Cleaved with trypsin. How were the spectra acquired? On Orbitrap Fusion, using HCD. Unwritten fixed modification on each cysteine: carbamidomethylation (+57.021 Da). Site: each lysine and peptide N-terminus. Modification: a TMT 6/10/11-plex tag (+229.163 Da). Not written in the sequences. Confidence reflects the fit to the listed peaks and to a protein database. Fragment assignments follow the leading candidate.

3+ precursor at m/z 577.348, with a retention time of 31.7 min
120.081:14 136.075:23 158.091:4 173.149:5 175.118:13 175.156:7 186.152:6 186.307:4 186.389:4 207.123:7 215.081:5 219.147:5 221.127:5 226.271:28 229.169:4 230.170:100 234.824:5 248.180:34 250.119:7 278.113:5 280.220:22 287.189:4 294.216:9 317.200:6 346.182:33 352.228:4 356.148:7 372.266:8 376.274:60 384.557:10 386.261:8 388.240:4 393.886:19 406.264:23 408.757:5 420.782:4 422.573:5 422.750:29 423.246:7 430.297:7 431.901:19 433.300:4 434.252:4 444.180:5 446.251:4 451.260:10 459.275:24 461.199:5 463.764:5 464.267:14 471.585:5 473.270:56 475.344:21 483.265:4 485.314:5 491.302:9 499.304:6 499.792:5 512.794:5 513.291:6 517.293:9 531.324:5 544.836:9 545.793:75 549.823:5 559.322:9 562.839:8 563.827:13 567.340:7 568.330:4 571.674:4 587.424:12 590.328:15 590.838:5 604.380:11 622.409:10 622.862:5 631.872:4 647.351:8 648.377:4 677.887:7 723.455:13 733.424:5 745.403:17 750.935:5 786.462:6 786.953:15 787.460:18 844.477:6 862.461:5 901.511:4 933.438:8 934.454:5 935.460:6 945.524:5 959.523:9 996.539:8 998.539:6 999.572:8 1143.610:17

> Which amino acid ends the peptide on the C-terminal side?
K = lysine.

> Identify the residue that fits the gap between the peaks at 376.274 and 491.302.
Gap of 115.028 observed, consistent with residue mass 115.027 for aspartate (D).

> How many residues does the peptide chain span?
It has 9 residues.

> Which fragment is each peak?
m/z 230.170: cleaved tag
m/z 294.216: b1(2+)
m/z 376.274: y1
m/z 386.261: b3(2+)
m/z 491.302: y2
m/z 499.304: b5(2+)
m/z 563.827: b6(2+)
m/z 571.674: parent-17(3+)
m/z 587.424: b1
m/z 604.380: y3
m/z 677.887: b8(2+)
m/z 733.424: y4
m/z 844.477: y5-18
m/z 862.461: y5
m/z 959.523: y6
m/z 1143.610: y8

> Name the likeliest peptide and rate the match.
KPSPEELDK
Posterior probability: 99%

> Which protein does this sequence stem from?
Ubiquitin-associated domain-containing protein 1 (UBAC1, Q9BSL1), residues 330 to 338.

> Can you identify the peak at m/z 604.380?
The m/z 604.380 peak is y3, meaning the last 3 residues (LDK), charge 1+.

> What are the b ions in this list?
b1, b3, b5, b6 and b8.

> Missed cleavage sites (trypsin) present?
The peptide contains none.